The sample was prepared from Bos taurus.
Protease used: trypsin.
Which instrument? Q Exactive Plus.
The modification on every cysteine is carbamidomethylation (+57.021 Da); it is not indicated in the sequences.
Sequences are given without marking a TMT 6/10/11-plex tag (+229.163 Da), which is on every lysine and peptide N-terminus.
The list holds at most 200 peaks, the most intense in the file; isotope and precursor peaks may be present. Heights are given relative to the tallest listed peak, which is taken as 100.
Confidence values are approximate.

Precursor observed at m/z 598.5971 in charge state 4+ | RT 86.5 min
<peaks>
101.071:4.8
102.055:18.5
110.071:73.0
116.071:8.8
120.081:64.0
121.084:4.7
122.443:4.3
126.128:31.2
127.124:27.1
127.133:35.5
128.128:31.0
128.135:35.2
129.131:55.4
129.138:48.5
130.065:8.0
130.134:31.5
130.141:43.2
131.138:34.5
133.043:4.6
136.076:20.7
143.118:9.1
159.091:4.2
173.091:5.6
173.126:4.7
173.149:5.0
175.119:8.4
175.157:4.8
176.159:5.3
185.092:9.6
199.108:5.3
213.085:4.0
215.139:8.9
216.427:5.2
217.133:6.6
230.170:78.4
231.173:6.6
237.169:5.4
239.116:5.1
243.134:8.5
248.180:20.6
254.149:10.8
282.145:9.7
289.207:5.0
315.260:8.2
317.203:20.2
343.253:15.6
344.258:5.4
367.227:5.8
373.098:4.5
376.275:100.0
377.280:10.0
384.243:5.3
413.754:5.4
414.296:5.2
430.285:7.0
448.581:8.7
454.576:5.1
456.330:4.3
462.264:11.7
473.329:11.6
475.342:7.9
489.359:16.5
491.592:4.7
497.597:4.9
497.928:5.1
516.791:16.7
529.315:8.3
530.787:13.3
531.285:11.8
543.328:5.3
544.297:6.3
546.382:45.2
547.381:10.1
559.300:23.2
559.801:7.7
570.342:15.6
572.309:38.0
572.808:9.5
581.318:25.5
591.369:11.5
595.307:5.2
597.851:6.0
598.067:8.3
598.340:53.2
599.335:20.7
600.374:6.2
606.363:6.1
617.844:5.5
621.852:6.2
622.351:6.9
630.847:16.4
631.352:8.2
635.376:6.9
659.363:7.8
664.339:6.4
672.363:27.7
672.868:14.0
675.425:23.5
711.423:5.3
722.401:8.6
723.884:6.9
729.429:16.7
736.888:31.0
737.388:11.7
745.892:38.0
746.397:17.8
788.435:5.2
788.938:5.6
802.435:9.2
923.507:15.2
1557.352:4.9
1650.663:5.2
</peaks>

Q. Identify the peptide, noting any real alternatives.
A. LSLGAHDHTVTEILEGLK
Estimated confidence: confident, 99%
Could also be: none in contention

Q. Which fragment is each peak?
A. 376.28 y_1, 489.36 y_2, 546.38 y_3, 675.43 y_4, 343.25 b_1, 430.29 b_2, 923.51 b_7, 462.26 b_7^2, 530.79 b_8^2, 581.32 b_9^2, 630.85 b_10^2, 745.89 b_12^2, 497.60 b_12^3, 802.44 b_13^2, 572.31 b_9-H2O^2, 672.36 b_11-H2O^2, 736.89 b_12-H2O^2, 315.26 a_1, 215.14 EI-CO internal, 239.12 HT internal, 243.13 EI internal, 102.06 E immonium, 110.07 H immonium, 230.17 intact tag, 126.13 reporter, 127.12 reporter, 127.13 reporter, 128.13 reporter, 128.14 reporter, 129.13 reporter, 129.14 reporter, 130.13 reporter, 130.14 reporter, 131.14 reporter, 231.17 intact tag isotope, 344.26 b_1 isotope, 377.28 y_1 isotope, 497.93 b_12^3 isotope, 531.29 b_8^2 isotope, 547.38 y_3 isotope, 572.81 b_9-H2O^2 isotope, 631.35 b_10^2 isotope, 672.87 b_11-H2O^2 isotope, 737.39 b_12-H2O^2 isotope, 746.40 b_12^2 isotope

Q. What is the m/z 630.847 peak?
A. m/z: 630.847 | Ion: b_10^2 | Description: the first 10 residues (LSLGAHDHTV), charge 2+

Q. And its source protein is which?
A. Serpin A3-7 (SERPINA3-7, A2I7N3), residues 84 to 101 (shared; other genes: 1).